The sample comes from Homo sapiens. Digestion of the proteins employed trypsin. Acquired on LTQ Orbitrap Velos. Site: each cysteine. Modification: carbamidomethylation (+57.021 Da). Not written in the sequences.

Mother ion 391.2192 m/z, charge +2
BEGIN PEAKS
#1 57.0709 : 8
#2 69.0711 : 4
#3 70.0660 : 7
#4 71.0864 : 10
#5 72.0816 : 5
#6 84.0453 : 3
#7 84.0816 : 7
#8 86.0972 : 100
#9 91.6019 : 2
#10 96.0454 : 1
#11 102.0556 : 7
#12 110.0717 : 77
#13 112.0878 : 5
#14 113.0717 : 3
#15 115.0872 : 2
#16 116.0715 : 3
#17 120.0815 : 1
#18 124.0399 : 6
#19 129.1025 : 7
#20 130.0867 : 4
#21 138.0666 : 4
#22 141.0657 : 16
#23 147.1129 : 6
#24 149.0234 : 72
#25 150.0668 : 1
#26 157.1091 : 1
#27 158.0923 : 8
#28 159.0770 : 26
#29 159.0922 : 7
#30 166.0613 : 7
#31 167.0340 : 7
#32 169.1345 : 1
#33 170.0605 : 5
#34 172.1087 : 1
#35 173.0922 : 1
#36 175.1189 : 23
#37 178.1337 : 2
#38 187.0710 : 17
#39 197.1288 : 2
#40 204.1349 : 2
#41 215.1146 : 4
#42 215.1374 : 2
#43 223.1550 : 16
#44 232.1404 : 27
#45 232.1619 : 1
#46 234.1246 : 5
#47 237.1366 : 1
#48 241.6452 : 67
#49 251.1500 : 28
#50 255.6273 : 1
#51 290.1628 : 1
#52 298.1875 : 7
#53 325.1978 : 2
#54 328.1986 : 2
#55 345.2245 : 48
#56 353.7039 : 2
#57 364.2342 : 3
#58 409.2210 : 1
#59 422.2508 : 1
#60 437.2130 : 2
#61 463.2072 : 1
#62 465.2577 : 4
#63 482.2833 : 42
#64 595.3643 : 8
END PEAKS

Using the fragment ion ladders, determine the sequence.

With a charge of 2+, the precursor at m/z 391.2192 amounts to 780.424 Da as a neutral molecule.

y-ion ladder, read starting at the C-terminus, from H2O plus a proton (19.018):
y1 175.1189: +156.1011 = R
y2 232.1404: +57.0215 = G
y3 345.2245: +113.0841 = L/I
y4 482.2833: +137.0588 = H
y5 595.3643: +113.0810 = L/I
How far from the last y ion to MH+? 186.07 = possibly W, or A + D, or E + G

b series from the N-terminal end, starting value H+ (1.007):
b 187.0710: +186.0637 = possibly W, or A + D, or E + G
b 437.2130: +250.1420 = possibly H + L/I
Between the last b ion and the whole peptide (MH+ - H2O): 326.21 = a stretch that the mass alone does not identify

Partial sequence: [186.0637]LHLGR. L is written for L/I.

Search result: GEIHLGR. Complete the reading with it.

- GE: calculated 186.064, observed 186.0637
Whole peptide: calculated 780.424 Da, measured 780.424.

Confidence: 99%
Annotation:
84.0453: Imm-E-H2O
86.0972: Imm-L/I
102.0556: Imm-E
110.0717: Imm-H
112.0878: Imm-R-NH3
157.1091: y1-H2O
158.0923: y1-NH3
159.0770: a2
175.1189: y1
187.0710: b2
215.1146: y2-NH3
223.1550: int(IH-CO)
232.1404: y2
241.6452: y4++
251.1500: int(IH)
298.1875: y5++
328.1986: y3-NH3
345.2245: y3
353.7039: y6-H2O++
364.2342: int(IHL)
409.2210: a4
437.2130: b4
465.2577: y4-NH3
482.2833: y4
595.3643: y5